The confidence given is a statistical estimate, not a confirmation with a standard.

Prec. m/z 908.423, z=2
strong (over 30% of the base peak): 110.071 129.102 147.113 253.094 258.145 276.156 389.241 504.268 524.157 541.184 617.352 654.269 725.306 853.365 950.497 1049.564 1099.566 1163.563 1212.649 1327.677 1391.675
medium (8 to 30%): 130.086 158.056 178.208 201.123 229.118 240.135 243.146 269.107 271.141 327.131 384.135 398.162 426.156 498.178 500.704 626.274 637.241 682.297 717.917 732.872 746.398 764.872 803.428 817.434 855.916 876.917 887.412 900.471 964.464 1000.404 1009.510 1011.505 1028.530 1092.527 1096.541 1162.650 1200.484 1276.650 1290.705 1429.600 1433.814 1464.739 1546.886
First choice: (+42.01)-NMHDLAQM(+15.99)AEIDLEK 90%
Formula: C75H122N20O28S2
Monoisotopic mass: 1814.8179 Da
Bonds covered: 13 of 14
Stretches of unproven order: N1-M2
Matched peaks: 147.11: y1 +K, 276.16: y2 +E, 389.24: y3 +L, 504.27: y4 +D, 617.35: y5 +I, 746.40: y6 +E, 817.43: y7 +A, 964.46: y8 +M(+15.99), 1092.53: y9 +Q, 1163.56: y10 +A, 1276.65: y11 +L, 1391.68: y12 +D, 764.87: y13++ +H, 129.10: y1-H2O, 130.09: y1-NH3, 258.15: y2-H2O, 900.47: y8-CH4SO, 1028.53: y9-CH4SO, 1099.57: y10-CH4SO, 1212.65: y11-CH4SO, 1327.68: y12-CH4SO, 1464.74: y13-CH4SO, 732.87: y13-CH4SO++, 384.14: internal MHD, 110.07: imm(H)

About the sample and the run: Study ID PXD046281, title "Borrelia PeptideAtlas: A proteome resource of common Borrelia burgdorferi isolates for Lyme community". The sample originates from Borreliella burgdorferi. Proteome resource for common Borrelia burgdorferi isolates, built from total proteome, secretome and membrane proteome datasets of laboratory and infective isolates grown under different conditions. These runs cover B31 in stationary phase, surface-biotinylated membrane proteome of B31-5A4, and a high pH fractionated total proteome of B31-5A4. Sample conditions: run type: fraction series; strain: B31-5A4; extract: total proteome, high pH reversed-phase fractionation; fraction: fraction 12.